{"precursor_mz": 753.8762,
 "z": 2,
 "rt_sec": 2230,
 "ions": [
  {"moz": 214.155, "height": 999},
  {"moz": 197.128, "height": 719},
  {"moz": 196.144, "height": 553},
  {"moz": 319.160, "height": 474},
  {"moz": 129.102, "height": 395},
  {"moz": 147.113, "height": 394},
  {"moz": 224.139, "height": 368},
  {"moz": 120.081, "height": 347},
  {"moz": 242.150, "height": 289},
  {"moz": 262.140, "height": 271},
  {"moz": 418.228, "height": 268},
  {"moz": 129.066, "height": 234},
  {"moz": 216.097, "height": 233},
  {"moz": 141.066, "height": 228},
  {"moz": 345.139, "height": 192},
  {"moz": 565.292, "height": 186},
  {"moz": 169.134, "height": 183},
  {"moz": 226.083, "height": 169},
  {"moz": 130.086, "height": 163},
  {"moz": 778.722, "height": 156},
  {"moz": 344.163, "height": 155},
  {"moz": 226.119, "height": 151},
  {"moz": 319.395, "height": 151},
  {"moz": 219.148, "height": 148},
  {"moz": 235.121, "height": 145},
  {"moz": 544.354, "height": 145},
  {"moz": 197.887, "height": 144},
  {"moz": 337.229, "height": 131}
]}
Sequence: QLLNETNEFVGDK
Estimated probability: 99%
Elemental formula: C65H103N17O24 | Precursor error: +1.1 ppm | Order not fixed by the main ion series: Q1-L2, L3-E8
Fragment ions: y1 at 147.113, y2 at 262.140, y3 at 319.160, y4 at 418.228, y5 at 565.292, b2 at 242.150, y1-H2O at 129.102, y1-NH3 at 130.086, b2-H2O at 224.139, a2 at 214.155, TN internal at 216.097, NET internal at 345.139, immonium F at 120.081

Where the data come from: Proteins were proteolysed with trypsin. The method of fragmentation was HCD.